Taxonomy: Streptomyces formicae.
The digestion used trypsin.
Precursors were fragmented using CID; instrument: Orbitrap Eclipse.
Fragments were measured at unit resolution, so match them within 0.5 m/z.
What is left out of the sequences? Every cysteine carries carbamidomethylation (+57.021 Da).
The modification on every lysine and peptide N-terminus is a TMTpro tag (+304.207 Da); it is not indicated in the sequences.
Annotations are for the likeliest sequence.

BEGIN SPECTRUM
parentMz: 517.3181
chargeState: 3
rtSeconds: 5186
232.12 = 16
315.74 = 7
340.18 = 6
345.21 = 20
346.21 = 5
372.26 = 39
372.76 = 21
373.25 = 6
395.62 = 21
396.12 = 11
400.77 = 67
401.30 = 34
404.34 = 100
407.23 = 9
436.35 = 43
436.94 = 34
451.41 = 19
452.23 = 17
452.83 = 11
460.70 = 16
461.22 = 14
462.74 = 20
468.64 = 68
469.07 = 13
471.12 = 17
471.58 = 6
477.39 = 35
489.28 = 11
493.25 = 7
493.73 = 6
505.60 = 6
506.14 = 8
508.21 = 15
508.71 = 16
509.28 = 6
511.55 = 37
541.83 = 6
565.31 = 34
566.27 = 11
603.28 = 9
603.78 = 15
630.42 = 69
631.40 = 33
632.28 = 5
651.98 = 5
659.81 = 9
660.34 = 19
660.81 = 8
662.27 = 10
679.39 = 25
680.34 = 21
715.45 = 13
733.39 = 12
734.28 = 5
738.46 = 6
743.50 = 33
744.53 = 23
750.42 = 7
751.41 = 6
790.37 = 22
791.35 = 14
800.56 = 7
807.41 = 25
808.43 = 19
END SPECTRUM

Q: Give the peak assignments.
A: 232.12 -> y2 | 340.18 -> y6(2+) | 345.21 -> y3 | 404.34 -> y8(2+) or b1 | 436.35 -> b6(2+) | 460.70 -> y9(2+) | 489.28 -> a2 | 493.25 -> b7(2+) | 508.21 -> y4 | 511.55 -> prec-18(3+) | 565.31 -> y5 | 566.27 -> y5 M+1 | 603.28 -> b9(2+) | 630.42 -> b3 | 631.40 -> b3 M+1 | 659.81 -> b10(2+) | 679.39 -> y6 | 733.39 -> y7-17 | 734.28 -> y7-17 M+1 | 743.50 -> b4 | 750.42 -> y7 | 790.37 -> y8-17 | 791.35 -> y8-17 M+1 | 800.56 -> b5 | 807.41 -> y8

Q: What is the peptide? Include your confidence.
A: VLLIGANGYLGR
Confidence in the match: 99%
Close rivals: n/a

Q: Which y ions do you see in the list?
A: y2, y3, y4, y5, y6, y7, y8 and y9.

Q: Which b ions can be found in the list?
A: b3, b4, b5, b6, b7, b9 and b10.